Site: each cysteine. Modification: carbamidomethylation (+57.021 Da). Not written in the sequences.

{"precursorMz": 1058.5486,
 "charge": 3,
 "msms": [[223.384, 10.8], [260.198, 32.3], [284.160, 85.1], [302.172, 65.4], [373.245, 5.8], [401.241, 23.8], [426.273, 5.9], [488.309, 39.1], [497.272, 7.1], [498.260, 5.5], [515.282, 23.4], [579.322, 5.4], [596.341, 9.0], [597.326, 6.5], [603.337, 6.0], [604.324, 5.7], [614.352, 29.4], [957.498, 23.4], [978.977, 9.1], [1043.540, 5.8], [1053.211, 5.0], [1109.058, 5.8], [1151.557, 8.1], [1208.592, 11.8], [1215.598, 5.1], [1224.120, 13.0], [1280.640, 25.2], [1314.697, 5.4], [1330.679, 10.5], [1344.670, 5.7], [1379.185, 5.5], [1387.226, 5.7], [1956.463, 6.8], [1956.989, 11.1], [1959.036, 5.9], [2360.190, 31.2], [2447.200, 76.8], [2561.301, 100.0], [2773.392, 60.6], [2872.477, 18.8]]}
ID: STIVNVLSGSMKPNLGRFEGEPAWDEVLK
P(correct): 90%
Modified residues: none | Elemental formula: C141H225N37O44S | Mass error: +0.4 ppm | Backbone bonds with an ion: 12 of 28 | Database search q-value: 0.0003 | Source protein: ABC transporter-related RNase L inhibitor (NVIE_017610, A0A060HHF1) | Taxon: Nitrososphaera viennensis | Order taken from the database: S1-I3, G9-K12, N14-E21, P22-W24, E26-V27, L28-K29
Fragment matches: 284.160 (b3-H2O) | 2447.200 (y22) | 302.172 (b3) | 2773.392 (y25) | 488.309 (y4) | 260.198 (y2) | 2360.190 (y21) | 614.352 (b6) | 1280.640 (y23(2+)) | 401.241 (b4) | 515.282 (b5) | 957.498 (y8) | 2872.477 (y26) | 1224.120 (y22(2+)) | 1956.989 (y17) | 596.341 (b6-H2O) | 497.272 (b5-H2O) | 597.326 (b6-NH3) | 603.337 (y5) | 426.273 (int IVNV) | 1109.058 (b21(2+)) | 373.245 (a4) | 1387.226 (y25(2+)) | 498.260 (b5-NH3) | 1314.697 (b13) | 1215.598 (y22-NH3(2+))

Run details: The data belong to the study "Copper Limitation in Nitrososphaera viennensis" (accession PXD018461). Species of origin: Nitrososphaera viennensis EN76. The study examines how the soil ammonia-oxidizing archaeon Nitrososphaera viennensis responds to copper limitation induced by the chelator TETA. Transcriptomics compared copper-limited and copper-replete cultures. Proteomics covered only two copper-limited cultures harvested on day 13, with no control proteomes. Recorded for this sample: strain: EN76; material: cells; treatment: copper limitation (TETA chelator); time: 13 days; extract: TRIzol protein extract. Digestion enzyme: trypsin. The data come from Q Exactive Plus. Note that fragments of known charge are reported as if singly charged.